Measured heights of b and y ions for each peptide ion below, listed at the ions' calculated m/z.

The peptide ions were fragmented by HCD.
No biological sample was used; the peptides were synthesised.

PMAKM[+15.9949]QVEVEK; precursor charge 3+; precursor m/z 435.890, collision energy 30
mz 147.113 intens 762 = y1
mz 229.101 intens 299 = b2
mz 276.155 intens 381 = y2
mz 300.138 intens 165 = b3
mz 352.167 intens 93 = b6++
mz 375.224 intens 340 = y3
mz 401.701 intens 82 = b7++
mz 428.233 intens 113 = b4
mz 439.718 intens 21 = y7++
mz 466.222 intens 196 = b8++
mz 503.766 intens 402 = y8++
mz 504.266 intens 679 = y4
mz 515.757 intens 72 = b9++
mz 539.284 intens 999 = y9++
mz 575.268 intens 21 = b5
mz 580.278 intens 41 = b10++
mz 603.335 intens 350 = y5
mz 604.804 intens 906 = y10++
mz 703.327 intens 124 = b6
mz 731.393 intens 268 = y6
mz 802.395 intens 82 = b7
mz 878.429 intens 330 = y7
mz 931.438 intens 124 = b8
mz 1006.524 intens 41 = y8
mz 1077.561 intens 31 = y9

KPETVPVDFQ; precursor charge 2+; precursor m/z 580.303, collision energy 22
mz 147.076 intens 789 = y1
mz 226.155 intens 20 = b2
mz 294.145 intens 480 = y2
mz 326.687 intens 30 = b6++
mz 355.198 intens 20 = b3
mz 409.172 intens 150 = y3
mz 433.735 intens 90 = b8++
mz 456.245 intens 40 = b4
mz 507.269 intens 150 = b9++
mz 508.240 intens 20 = y4
mz 555.314 intens 909 = b5
mz 605.293 intens 779 = y5
mz 652.366 intens 20 = b6
mz 704.361 intens 30 = y6
mz 751.435 intens 400 = b7
mz 866.462 intens 879 = b8
mz 1013.530 intens 999 = b9

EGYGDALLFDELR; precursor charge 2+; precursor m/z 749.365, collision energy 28
mz 175.119 intens 90 = y1
mz 187.071 intens 110 = b2
mz 288.203 intens 140 = y2
mz 350.135 intens 50 = b3
mz 407.156 intens 70 = b4
mz 417.246 intens 170 = y3
mz 522.183 intens 50 = b5
mz 532.273 intens 270 = y4
mz 593.220 intens 60 = b6
mz 656.333 intens 30 = y11++
mz 679.341 intens 849 = y5
mz 706.304 intens 70 = b7
mz 792.425 intens 999 = y6
mz 819.388 intens 30 = b8
mz 905.509 intens 509 = y7
mz 976.546 intens 350 = y8
mz 1091.573 intens 170 = y9
mz 1148.595 intens 390 = y10
mz 1311.658 intens 30 = y11

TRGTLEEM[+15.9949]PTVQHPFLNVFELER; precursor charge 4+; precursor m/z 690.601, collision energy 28
mz 175.119 intens 50 = y1
mz 258.156 intens 20 = b2
mz 304.162 intens 20 = y2
mz 329.680 intens 30 = b6++
mz 347.182 intens 40 = y5++
mz 394.201 intens 100 = b7++
mz 416.225 intens 50 = b4
mz 417.246 intens 80 = y3
mz 467.719 intens 130 = b8++
mz 529.309 intens 230 = b5
mz 546.288 intens 140 = y4
mz 566.769 intens 10 = b10++
mz 609.325 intens 180 = y15+++
mz 632.340 intens 160 = y10++
mz 658.352 intens 370 = b6
mz 693.357 intens 310 = y5
mz 700.870 intens 60 = y11++
mz 748.862 intens 10 = b13++
mz 764.899 intens 30 = y12++
mz 787.394 intens 430 = b7
mz 792.425 intens 60 = y6
mz 814.433 intens 80 = y13++
mz 834.749 intens 30 = y21+++
mz 864.957 intens 90 = y14++
mz 906.468 intens 100 = y7
mz 913.483 intens 999 = y15++
mz 927.464 intens 30 = b16++
mz 934.430 intens 180 = b8
mz 984.486 intens 90 = b17++
mz 987.001 intens 40 = y16++
mz 1019.552 intens 70 = y8
mz 1034.020 intens 30 = b18++
mz 1051.522 intens 10 = y17++
mz 1166.620 intens 20 = y9
mz 1263.673 intens 200 = y10
mz 1400.732 intens 40 = y11

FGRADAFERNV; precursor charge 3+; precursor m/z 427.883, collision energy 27
mz 118.086 intens 40 = y1
mz 205.097 intens 20 = b2
mz 274.135 intens 120 = b5++
mz 309.653 intens 30 = b6++
mz 332.674 intens 130 = y5++
mz 383.188 intens 40 = b7++
mz 388.230 intens 240 = y3
mz 432.235 intens 30 = b4
mz 517.273 intens 809 = y4
mz 525.759 intens 100 = b9++
mz 539.275 intens 50 = y9++
mz 547.262 intens 400 = b5
mz 567.786 intens 999 = y10++
mz 582.781 intens 340 = b10++
mz 618.299 intens 699 = b6
mz 664.341 intens 350 = y5
mz 735.378 intens 60 = y6
mz 765.368 intens 60 = b7

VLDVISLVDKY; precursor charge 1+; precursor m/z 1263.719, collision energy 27
mz 328.187 intens 210 = b3
mz 427.255 intens 509 = b4
mz 524.271 intens 220 = y4
mz 540.339 intens 539 = b5
mz 627.371 intens 799 = b6
mz 724.388 intens 819 = y6
mz 740.455 intens 929 = b7
mz 837.472 intens 350 = y7
mz 839.524 intens 999 = b8
mz 936.540 intens 390 = y8
mz 954.551 intens 390 = b9
mz 1082.646 intens 569 = b10

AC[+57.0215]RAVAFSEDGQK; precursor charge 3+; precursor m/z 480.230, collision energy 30
mz 147.113 intens 270 = y1
mz 230.110 intens 80 = b4++
mz 275.171 intens 20 = y2
mz 279.644 intens 50 = b5++
mz 315.163 intens 80 = b6++
mz 332.193 intens 300 = y3
mz 388.176 intens 100 = b3
mz 405.685 intens 80 = y7++
mz 447.220 intens 290 = y4
mz 459.213 intens 240 = b4
mz 558.282 intens 579 = b5
mz 576.262 intens 320 = y5
mz 604.307 intens 60 = y11++
mz 629.319 intens 869 = b6
mz 663.294 intens 999 = y6
mz 684.322 intens 60 = y12++
mz 776.387 intens 130 = b7
mz 810.363 intens 340 = y7
mz 881.400 intens 180 = y8

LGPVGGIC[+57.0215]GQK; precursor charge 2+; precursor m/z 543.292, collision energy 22
mz 147.113 intens 30 = y1
mz 171.113 intens 30 = b2
mz 268.166 intens 30 = b3
mz 332.193 intens 30 = y3
mz 367.234 intens 60 = b4
mz 424.255 intens 30 = b5
mz 458.239 intens 999 = y9++
mz 486.750 intens 270 = y10++
mz 492.223 intens 30 = y4
mz 662.329 intens 70 = y6
mz 719.350 intens 310 = y7
mz 754.392 intens 20 = b8
mz 818.419 intens 50 = y8
mz 915.472 intens 40 = y9
mz 972.493 intens 60 = y10